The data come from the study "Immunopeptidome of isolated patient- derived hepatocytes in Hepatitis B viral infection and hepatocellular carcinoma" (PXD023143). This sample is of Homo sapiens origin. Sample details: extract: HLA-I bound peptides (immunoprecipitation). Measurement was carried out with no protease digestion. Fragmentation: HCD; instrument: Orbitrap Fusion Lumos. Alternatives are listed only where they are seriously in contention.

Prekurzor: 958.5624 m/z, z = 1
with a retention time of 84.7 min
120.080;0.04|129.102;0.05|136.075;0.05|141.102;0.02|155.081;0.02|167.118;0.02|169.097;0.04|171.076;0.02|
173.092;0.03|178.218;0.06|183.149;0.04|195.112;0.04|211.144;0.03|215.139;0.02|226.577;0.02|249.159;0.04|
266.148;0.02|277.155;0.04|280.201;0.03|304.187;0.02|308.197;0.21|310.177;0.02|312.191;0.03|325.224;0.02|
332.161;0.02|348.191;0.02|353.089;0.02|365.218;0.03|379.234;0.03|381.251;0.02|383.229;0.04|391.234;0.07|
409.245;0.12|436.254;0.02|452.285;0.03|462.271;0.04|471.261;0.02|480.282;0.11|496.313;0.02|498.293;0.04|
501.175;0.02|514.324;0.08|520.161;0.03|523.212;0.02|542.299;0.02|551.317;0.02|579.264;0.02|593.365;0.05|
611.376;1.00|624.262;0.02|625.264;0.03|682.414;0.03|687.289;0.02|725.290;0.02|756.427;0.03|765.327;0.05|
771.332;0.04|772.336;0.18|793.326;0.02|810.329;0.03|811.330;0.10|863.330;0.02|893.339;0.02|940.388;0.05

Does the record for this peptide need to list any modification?
No, none.

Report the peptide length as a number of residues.
9 residues.

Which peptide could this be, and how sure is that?
* YLAPPITAL [99%]

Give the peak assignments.
immonium Y = 136.075, int(AP-CO) = 141.102, int(TA-H2O) = 155.081, int(PP-CO) = 167.118, int(AP) = 169.097, int(TA) = 173.092, int(PI-CO) = 183.149, int(PP) = 195.112, int(PI) = 211.144, int(IT) = 215.139, a2 = 249.159, int(APP) = 266.148, b2 = 277.155, y3 = 304.187, int(PPI) = 308.197, int(PIT) = 312.191, b3 = 348.191, int(LAPP) = 379.234, int(PITA) = 383.229, int(PPIT) = 409.245, int(PPITA) = 480.282, y5-H2O = 496.313, y5 = 514.324, b5 = 542.299, y6-H2O = 593.365, y6 = 611.376, y7 = 682.414, b7 = 756.427

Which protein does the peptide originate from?
Sodium/glucose cotransporter 4 (SLC5A9, Q2M3M2), residues 466 to 474.